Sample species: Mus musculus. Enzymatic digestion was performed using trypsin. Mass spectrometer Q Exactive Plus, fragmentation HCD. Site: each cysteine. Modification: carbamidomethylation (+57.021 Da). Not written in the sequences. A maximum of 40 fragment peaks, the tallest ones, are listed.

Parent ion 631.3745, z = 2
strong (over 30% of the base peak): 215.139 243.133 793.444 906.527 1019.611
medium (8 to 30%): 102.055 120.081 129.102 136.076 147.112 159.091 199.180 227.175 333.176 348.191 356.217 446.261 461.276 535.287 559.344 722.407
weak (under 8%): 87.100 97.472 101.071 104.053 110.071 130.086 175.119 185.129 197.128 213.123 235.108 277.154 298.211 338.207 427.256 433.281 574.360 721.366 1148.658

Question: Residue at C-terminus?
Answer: Lysine, symbol K.

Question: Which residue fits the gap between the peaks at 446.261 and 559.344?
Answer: The difference is 113.083, which corresponds to leucine or isoleucine (L/I), residue mass 113.084.

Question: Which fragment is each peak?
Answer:
147.11 y1
333.18 y3
446.26 y4
559.34 y5
722.41 y6
793.44 y7
906.53 y8
1019.61 y9
1148.66 y10
243.13 b2
356.22 b3
129.10 y1-18
130.09 y1-17
338.21 b3-18
215.14 a2
185.13 internal LA
199.18 internal LL-28
227.18 internal LL
235.11 internal AY
277.15 internal YL
298.21 internal LLA
348.19 internal LAY
427.26 internal ELLA
461.28 internal LLAY
102.06 imm. E
136.08 imm. Y

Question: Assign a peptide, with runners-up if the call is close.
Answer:
1. LELLAYLLGEK [firm, 99%]

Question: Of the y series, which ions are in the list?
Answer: y1, y3, y4, y5, y6, y7, y8, y9 and y10.

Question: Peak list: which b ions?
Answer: b2 and b3.